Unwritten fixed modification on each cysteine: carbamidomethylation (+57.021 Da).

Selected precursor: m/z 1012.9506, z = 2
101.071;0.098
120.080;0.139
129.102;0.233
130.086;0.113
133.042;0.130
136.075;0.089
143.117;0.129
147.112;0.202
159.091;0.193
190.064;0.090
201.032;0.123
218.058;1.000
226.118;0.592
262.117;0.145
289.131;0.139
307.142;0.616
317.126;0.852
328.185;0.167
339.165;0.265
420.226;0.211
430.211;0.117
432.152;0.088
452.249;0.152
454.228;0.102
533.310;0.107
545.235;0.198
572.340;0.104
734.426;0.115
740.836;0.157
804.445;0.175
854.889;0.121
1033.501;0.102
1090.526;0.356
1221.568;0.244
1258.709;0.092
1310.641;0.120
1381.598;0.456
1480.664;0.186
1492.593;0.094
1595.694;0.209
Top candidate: GCVLDVCMGGGDRDILCK - 99%
Modifications: only the fixed ones
Calculated mass: 2023.8948 Da
Precursor error: -4.0 ppm
Bonds covered: 12 of 17
Source protein: IgGFc-binding protein (FCGBP, Q9Y6R7)
Taxon: Homo sapiens
Precursor neutral mass: 2023.887 Da
Order not fixed by the main ion series: G1-C2, G10-D14
Assigned peaks: 147.112 -> y1, 307.142 -> y2, 420.226 -> y3, 533.310 -> y4, 1033.501 -> y9, 1090.526 -> y10, 1221.568 -> y11, 1381.598 -> y12, 1480.664 -> y13, 740.836 -> y13++, 1595.694 -> y14, 854.889 -> y15++, 218.058 -> b2, 317.126 -> b3, 430.211 -> b4, 545.235 -> b5, 1492.593 -> b14, 129.102 -> y1-H2O, 130.086 -> y1-NH3, 190.064 -> a2, 289.131 -> a3, 328.185 -> internal-VLD, 133.042 -> immonium C(cam)

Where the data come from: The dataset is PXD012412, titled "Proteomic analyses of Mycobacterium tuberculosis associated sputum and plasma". Species listed for the study: Mycobacterium tuberculosis and Homo sapiens. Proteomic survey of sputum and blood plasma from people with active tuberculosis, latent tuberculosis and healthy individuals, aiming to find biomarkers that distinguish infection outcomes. Recorded for this sample: extract: FASP tryptic digest. Digested with trypsin. Run on Q Exactive, fragmented with HCD.